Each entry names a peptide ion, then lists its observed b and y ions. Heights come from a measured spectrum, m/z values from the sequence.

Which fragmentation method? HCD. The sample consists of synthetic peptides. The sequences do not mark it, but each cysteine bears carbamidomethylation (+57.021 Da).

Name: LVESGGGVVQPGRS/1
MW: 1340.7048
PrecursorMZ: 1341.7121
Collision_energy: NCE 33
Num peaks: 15
213.16 9 b2
416.23 54 y4
429.23 4 b4
544.28 19 y5
600.30 35 b7
643.35 15 y6
699.37 50 b8
798.44 28 b9
799.44 10 y8
856.46 11 y9
913.48 23 y10
926.49 20 b10
1000.52 100 y11
1129.56 7 y12
1236.67 45 b13

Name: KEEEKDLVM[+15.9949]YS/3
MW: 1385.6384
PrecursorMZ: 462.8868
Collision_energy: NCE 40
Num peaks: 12
106.05 100 y1
258.14 14 b2
269.11 27 y2
380.18 10 b6(2+)
387.19 8 b3
436.72 33 b7(2+)
486.26 14 b8(2+)
516.23 11 b4
559.77 8 b9(2+)
644.33 10 b5
759.35 15 b6
872.44 10 b7

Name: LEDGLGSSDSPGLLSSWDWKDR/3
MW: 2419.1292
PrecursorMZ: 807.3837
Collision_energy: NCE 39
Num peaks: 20
175.12 76 y1
243.13 44 b2
290.15 18 y2
358.16 14 b3
415.18 15 b4
418.24 15 y3
496.73 3 y7(2+)
540.25 7 y8(2+)
604.32 100 y4
719.35 25 y5
730.37 18 y12(2+)
773.89 4 y13(2+)
905.43 21 y6
992.46 34 y7
1079.49 78 y8
1192.57 46 y9
1305.66 9 y10
1362.68 21 y11
1459.73 33 y12
1546.76 6 y13

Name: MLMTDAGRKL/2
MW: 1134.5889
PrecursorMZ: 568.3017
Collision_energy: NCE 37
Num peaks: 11
132.10 7 y1
245.13 54 b2
260.20 7 y2
380.72 6 y7(2+)
446.24 4 y8(2+)
473.32 14 y4
544.36 72 y5
659.38 47 y6
760.43 75 y7
891.47 100 y8
1004.56 18 y9

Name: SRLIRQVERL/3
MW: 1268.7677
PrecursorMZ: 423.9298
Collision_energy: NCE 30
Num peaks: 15
132.10 14 y1
244.14 18 b2
288.20 17 y2
313.71 39 b5(2+)
357.22 36 b3
377.74 12 b6(2+)
400.74 26 y6(2+)
417.25 38 y3
427.27 16 b7(2+)
457.28 71 y7(2+)
470.31 32 b4
491.79 58 b8(2+)
513.82 100 y8(2+)
516.31 33 y4
644.37 33 y5

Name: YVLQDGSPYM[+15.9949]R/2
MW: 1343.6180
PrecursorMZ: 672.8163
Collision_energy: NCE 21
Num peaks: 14
175.12 10 y1
263.14 63 b2
376.22 23 b3
485.21 12 y8(2+)
504.28 17 b4
541.75 100 y9(2+)
582.27 50 y4
619.31 13 b5
669.30 9 y5
726.32 31 y6
763.36 16 b7
841.35 64 y7
969.41 56 y8
1082.49 62 y9

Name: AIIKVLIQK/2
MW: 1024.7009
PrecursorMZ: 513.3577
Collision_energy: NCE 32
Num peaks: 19
147.11 46 y1
185.13 86 b2
275.17 28 y2
298.21 15 b3
364.76 18 y6(2+)
376.28 1 b7(2+)
388.26 26 y3
421.30 79 y7(2+)
426.31 6 b4
477.84 17 y8(2+)
501.34 34 y4
525.38 31 b5
600.41 86 y5
638.46 47 b6
728.50 100 y6
751.54 35 b7
841.59 95 y7
879.60 8 b8
954.67 2 y8

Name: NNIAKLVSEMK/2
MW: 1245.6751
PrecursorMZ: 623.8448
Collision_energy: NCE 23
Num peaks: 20
147.11 31 y1
229.09 75 b2
278.15 78 y2
297.15 2 y5(2+)
342.18 44 b3
407.20 8 y3
413.21 23 b4
494.23 33 y4
509.80 18 y9(2+)
550.79 3 b10(2+)
566.82 21 y10(2+)
593.30 24 y5
654.39 12 b6
706.38 43 y6
753.46 17 b7
840.49 2 b8
905.51 100 y8
969.54 47 b9
1018.60 31 y9
1100.58 15 b10

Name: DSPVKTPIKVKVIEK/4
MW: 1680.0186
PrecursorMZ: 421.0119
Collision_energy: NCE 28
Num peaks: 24
147.11 10 y1
203.07 15 b2
244.66 2 y4(2+)
276.16 1 y2
351.91 5 y9(3+)
358.24 2 y6(2+)
385.59 1 y10(3+)
389.24 6 y3
399.19 1 b4
422.29 5 y7(2+)
428.29 3 y11(3+)
461.31 5 y12(3+)
478.83 2 y8(2+)
488.31 5 y4
493.66 100 y13(3+)
522.67 4 y14(3+)
527.36 14 y9(2+)
577.88 6 y10(2+)
616.40 2 y5
641.93 10 y11(2+)
691.46 5 y12(2+)
715.47 3 y6
843.57 2 y7
1053.70 1 y9